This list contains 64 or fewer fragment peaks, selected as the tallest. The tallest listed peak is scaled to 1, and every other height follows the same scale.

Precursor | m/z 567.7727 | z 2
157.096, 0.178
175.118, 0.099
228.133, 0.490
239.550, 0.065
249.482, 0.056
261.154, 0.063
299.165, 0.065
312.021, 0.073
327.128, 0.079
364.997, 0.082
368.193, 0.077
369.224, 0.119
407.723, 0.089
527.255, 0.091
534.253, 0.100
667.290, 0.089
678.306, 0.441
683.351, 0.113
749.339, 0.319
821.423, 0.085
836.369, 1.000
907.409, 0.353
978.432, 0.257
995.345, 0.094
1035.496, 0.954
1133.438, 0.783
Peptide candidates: {"GVAASAGSSGENK": 0.99}
Calculated monoisotopic mass: 1133.5313 Da
Precursor mass error: -0.4 ppm
Explained intensity: 53%
Stretches of unproven order: G1-V2, G7-S8, S9-E11, N12-K13
Assignments:
ion	m/z
y2	261.15
y5	534.25
y7	678.31
y8	749.34
y9	836.37
y10	907.41
y11	978.43
b2	157.10
b3	228.13
b5-H2O	368.19

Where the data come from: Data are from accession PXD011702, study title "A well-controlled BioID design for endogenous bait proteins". Species: Homo sapiens. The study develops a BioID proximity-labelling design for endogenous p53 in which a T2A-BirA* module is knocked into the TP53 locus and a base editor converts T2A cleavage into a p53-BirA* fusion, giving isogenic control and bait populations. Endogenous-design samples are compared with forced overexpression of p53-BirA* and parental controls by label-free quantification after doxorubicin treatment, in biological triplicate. Digestion was done with trypsin. Instrument used: Q Exactive. Where isotope peaks gave a fragment's charge, it was converted to its singly charged m/z.